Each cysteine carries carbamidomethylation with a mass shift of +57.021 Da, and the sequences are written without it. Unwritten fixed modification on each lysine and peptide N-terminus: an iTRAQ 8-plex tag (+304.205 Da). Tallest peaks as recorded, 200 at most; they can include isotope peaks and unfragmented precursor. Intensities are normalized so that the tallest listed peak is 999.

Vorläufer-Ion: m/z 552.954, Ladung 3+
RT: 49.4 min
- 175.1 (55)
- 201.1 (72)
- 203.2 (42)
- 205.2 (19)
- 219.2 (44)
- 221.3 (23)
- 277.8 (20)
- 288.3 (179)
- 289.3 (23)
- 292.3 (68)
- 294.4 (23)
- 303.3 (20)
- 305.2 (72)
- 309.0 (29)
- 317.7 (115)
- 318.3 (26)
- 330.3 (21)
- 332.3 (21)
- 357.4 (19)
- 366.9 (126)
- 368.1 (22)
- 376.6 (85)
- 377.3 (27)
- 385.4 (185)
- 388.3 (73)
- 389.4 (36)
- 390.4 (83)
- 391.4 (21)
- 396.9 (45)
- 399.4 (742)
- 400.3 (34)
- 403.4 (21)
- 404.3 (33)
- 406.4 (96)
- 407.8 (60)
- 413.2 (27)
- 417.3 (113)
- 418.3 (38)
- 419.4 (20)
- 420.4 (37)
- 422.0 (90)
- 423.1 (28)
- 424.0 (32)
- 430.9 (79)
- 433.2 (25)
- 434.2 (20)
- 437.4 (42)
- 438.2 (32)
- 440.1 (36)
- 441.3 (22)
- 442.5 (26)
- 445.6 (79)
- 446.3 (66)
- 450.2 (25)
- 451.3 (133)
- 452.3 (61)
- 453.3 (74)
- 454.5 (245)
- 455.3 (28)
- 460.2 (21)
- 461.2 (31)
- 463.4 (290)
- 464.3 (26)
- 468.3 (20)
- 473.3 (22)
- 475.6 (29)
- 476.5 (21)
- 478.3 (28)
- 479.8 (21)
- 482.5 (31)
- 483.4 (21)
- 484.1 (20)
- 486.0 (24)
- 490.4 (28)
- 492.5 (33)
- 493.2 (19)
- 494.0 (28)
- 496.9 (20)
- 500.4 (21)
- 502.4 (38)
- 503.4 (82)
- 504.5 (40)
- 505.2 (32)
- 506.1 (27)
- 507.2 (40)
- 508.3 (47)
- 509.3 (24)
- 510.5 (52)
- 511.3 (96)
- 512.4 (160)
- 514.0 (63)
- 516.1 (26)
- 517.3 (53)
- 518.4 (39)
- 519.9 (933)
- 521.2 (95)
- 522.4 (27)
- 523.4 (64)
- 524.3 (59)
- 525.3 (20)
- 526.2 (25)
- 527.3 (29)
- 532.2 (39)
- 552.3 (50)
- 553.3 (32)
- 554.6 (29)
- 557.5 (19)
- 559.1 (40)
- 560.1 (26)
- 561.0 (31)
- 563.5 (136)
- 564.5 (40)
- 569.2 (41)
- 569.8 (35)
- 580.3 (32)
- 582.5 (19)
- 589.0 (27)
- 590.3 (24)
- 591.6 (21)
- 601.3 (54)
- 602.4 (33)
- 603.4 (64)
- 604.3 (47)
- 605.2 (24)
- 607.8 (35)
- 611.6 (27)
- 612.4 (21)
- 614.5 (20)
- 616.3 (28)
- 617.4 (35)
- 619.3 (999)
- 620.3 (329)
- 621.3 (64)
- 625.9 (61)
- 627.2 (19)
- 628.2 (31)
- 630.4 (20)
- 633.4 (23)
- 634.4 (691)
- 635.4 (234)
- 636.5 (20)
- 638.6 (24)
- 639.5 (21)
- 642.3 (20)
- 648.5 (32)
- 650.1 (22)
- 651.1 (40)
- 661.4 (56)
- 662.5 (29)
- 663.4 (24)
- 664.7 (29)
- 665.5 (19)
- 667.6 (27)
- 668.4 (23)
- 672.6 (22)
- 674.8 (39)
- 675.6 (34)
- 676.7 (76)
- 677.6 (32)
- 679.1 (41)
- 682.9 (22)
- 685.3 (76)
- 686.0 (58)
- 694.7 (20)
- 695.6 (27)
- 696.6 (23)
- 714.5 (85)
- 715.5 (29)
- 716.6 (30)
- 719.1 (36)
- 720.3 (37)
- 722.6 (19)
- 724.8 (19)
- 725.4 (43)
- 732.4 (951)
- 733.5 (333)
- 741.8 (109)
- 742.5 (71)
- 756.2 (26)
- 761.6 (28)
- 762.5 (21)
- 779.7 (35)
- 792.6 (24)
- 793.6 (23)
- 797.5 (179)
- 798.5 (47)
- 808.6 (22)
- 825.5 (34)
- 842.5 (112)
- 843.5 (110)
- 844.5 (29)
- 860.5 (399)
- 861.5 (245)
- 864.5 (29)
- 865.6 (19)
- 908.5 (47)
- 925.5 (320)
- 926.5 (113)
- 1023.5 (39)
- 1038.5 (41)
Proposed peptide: TNNYQLSDELR
Confidence in the match: high, 99%
PTMs: only the fixed ones; Explained intensity: 57%
Peak labels:
m/z 175.1: y1
m/z 288.3: y2
m/z 417.3: y3
m/z 619.3: y5
m/z 732.4: y6
m/z 366.9: y6(2+)
m/z 860.5: y7
m/z 1023.5: y8
m/z 512.4: y8(2+)
m/z 406.4: b1
m/z 634.4: b3
m/z 317.7: b3(2+)
m/z 797.5: b4
m/z 925.5: b5
m/z 463.4: b5(2+)
m/z 519.9: b6(2+)
m/z 563.5: b7(2+)
m/z 741.8: b10(2+)
m/z 714.5: y6-H2O
m/z 842.5: y7-H2O
m/z 454.5: b5-H2O(2+)
m/z 399.4: b4(2+) or y3-H2O
m/z 503.4: y8-H2O(2+) or b2-NH3
m/z 418.3: y3 isotope
m/z 620.3: y5 isotope
m/z 635.4: b3 isotope
m/z 715.5: y6-H2O isotope
m/z 733.5: y6 isotope
m/z 798.5: b4 isotope
m/z 861.5: y7 isotope
m/z 926.5: b5 isotope

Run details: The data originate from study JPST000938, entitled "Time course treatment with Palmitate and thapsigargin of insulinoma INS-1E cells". Taxonomy: Rattus rattus. Sample conditions: material: INS-1E insulinoma cells; strain: INS-1E. Proteolysis was carried out with trypsin. The peptide ions were fragmented by CID; the mass spectrometer was LTQ Orbitrap Velos. Fragment masses are of low resolution, good to about 0.5 m/z.